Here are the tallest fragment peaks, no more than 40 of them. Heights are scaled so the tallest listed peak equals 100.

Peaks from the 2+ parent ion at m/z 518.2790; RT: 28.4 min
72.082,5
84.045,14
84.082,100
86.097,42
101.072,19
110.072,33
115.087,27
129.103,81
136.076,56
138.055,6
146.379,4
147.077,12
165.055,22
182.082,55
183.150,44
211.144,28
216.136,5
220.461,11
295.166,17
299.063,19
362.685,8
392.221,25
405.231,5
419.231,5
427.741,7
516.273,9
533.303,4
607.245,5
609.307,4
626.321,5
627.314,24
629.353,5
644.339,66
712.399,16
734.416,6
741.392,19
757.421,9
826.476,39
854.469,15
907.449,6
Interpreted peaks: 182.082 is y1, 295.166 is y2, 392.221 is y3, 907.449 is y8, 216.136 is b2, 516.273 is b5, 644.339 is b6, 741.392 is b7, 854.469 is b8, 427.741 is b8^2, 626.321 is b6-H2O, 627.314 is b6-NH3, 362.685 is b7-NH3^2, 419.231 is b8-NH3^2, 826.476 is a8, 183.150 is internal PL-CO, 211.144 is internal PL, 84.045 is immonium Q-NH3, 84.082 is immonium K-NH3, 86.097 is immonium L/I, 101.072 is immonium Q, 136.076 is immonium Y
First choice: KSKGDQPLY (99%)
Modifications: none | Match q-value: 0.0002 | From protein: Ras GTPase-activating protein 3 (RASA3, Q14644) | Residues: 614-622 | Residues whose order the peaks leave open: K3-D5

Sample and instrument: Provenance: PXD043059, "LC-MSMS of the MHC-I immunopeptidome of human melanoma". Sample organism: Homo sapiens. Recorded for this sample: extract: MHC class I immunoprecipitated peptides. Protease: none. Instrument for these spectra: orbitrap.